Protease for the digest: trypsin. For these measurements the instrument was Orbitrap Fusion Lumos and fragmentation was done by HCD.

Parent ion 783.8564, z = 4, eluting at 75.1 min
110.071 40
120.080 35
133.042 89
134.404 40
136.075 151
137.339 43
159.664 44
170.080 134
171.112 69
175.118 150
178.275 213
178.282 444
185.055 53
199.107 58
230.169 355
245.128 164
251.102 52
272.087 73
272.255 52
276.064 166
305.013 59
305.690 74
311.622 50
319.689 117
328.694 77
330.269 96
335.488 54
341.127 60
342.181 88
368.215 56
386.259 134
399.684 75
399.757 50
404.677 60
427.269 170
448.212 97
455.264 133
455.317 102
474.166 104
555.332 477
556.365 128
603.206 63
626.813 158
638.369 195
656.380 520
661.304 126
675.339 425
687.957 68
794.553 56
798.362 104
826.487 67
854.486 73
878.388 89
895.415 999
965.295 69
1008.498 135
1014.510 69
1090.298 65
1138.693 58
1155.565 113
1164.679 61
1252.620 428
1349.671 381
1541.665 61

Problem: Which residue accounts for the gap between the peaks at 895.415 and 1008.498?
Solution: Gap of 113.083 observed, consistent with residue mass 113.084 for leucine or isoleucine (L/I).

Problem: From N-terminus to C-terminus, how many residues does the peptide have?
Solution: 23 residues long.

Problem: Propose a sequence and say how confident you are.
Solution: (+229.16)-PK(+100.02)TPTC(+57.02)DESC(+57.02)DYPPFLPHGYHER
Chance of being right: 90%

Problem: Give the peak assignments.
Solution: 175.118 -> y1 | 661.304 -> y5 | 798.362 -> y6 | 399.684 -> y6^2+ | 895.415 -> y7 | 448.212 -> y7^2+ | 1008.498 -> y8 | 1155.565 -> y9 | 1252.620 -> y10 | 626.813 -> y10^2+ | 1349.671 -> y11 | 675.339 -> y11^2+ | 555.332 -> b2 | 656.380 -> b3 | 328.694 -> b3^2+ | 854.486 -> b5 | 1014.510 -> b6 | 878.388 -> y7-17 | 638.369 -> b3-18 | 319.689 -> b3-18^2+ | 368.215 -> b4-18^2+ | 826.487 -> a5 | 171.112 -> TP-28 internal | 199.107 -> TP internal | 245.128 -> PF internal | 276.064 -> C(+57.02)D internal | 342.181 -> PPF internal | 455.264 -> PPFL internal | 474.166 -> PTC(+57.02)D internal | 603.206 -> PTC(+57.02)DE internal | 110.071 -> Imm-H | 120.080 -> Imm-F | 133.042 -> Imm-C(cam) | 136.075 -> Imm-Y | 230.169 -> intact tag

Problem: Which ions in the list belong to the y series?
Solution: y1, y5, y6, y7, y8, y9, y10 and y11.